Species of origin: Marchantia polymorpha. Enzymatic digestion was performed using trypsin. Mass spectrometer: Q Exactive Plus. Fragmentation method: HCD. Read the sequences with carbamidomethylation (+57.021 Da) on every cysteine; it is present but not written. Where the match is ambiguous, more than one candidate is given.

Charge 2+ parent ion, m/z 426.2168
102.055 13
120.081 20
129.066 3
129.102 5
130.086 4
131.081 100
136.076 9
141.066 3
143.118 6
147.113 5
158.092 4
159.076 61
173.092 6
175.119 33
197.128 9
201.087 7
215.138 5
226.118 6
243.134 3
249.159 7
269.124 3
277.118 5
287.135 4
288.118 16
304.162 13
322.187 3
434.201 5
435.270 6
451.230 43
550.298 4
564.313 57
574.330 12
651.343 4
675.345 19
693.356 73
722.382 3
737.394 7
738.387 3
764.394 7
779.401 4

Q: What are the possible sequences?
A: SAELFER 99%

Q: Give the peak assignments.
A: 175.119 (y1); 304.162 (y2); 451.230 (y3); 564.313 (y4); 693.356 (y5); 764.394 (y6); 159.076 (b2); 288.118 (b3); 158.092 (y1-NH3); 287.135 (y2-NH3); 434.201 (y3-NH3); 675.345 (y5-H2O); 141.066 (b2-H2O); 131.081 (a2); 173.092 (internal AE-CO); 201.087 (internal AE); 215.138 (internal EL-CO); 243.134 (internal EL); 277.118 (internal FE); 102.055 (immonium E); 120.081 (immonium F)

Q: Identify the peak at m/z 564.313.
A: The ion y4 accounts for m/z 564.313: the last 4 residues (LFER), charge 1+.

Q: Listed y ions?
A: y1, y2, y3, y4, y5 and y6.

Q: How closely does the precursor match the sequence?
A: That is an error of +0.7 ppm, since the calculated m/z is 426.2165.